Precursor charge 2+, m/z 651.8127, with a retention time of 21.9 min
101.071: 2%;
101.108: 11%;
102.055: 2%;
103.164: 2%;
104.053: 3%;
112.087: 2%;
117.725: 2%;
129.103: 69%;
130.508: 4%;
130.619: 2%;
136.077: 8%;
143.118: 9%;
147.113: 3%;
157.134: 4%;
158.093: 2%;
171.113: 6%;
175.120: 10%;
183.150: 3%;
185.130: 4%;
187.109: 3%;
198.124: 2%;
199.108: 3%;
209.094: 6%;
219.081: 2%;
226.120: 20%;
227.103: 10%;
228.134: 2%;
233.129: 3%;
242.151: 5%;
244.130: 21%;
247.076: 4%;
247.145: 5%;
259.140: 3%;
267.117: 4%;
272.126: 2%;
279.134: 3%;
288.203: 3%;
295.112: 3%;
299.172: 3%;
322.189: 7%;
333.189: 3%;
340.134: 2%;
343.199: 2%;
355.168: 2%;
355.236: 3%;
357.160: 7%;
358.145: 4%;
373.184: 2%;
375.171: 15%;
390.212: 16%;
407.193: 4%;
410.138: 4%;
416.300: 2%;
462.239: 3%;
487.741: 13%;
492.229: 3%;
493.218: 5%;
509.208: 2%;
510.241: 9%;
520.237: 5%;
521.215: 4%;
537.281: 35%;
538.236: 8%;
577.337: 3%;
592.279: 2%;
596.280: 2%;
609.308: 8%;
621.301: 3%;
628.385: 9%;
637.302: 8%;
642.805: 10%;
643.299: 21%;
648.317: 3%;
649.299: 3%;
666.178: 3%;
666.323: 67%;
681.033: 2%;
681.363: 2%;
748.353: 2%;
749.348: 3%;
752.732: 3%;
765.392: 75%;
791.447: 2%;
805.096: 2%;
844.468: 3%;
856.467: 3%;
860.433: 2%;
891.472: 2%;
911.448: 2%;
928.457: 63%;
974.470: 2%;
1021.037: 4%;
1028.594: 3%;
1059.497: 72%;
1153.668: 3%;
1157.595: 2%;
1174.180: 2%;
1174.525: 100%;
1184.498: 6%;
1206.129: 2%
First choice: KDMYVEFGGTR, 99%
PTMs: none
Molecular formula: C57H87N15O18S
Matched intensity: 70%
Bond coverage: 9 of 10
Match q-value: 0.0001
Measured neutral mass: 1301.611 Da
Order taken from the database: G9-T10
Peak annotations:
  1174.53 y10
  765.39 y7
  1059.50 y9
  666.32 y6
  928.46 y8
  537.28 y5
  244.13 b2
  643.30 precursor-NH3++
  226.12 b2-H2O
  390.21 y4
  375.17 b3
  101.11 a1
  227.10 b2-NH3
  642.81 precursor-H2O++
  175.12 y1
  510.24 a4
  136.08 immonium Y
  538.24 b4
  637.30 b5
  609.31 a5
  357.16 b3-H2O
  358.15 b3-NH3
  410.14 internal-DMY
  267.12 internal-MY-CO
  247.08 internal-DM
  295.11 internal-MY
  648.32 y6-H2O
  104.05 immonium M
  649.30 y6-NH3
  259.14 y2-NH3
  333.19 y3
  373.18 y4-NH3
  509.21 internal-DMYV
  112.09 immonium R-NH3
  219.08 internal-DM-CO
  158.09 y1-NH3
  102.06 immonium E

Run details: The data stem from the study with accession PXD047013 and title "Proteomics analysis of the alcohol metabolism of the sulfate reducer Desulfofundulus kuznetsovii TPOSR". Source organism: Desulfofundulus sp. TPOSR. Digestion of the proteins employed trypsin. Spectra from Orbitrap Exploris 480, fragmentation method HCD.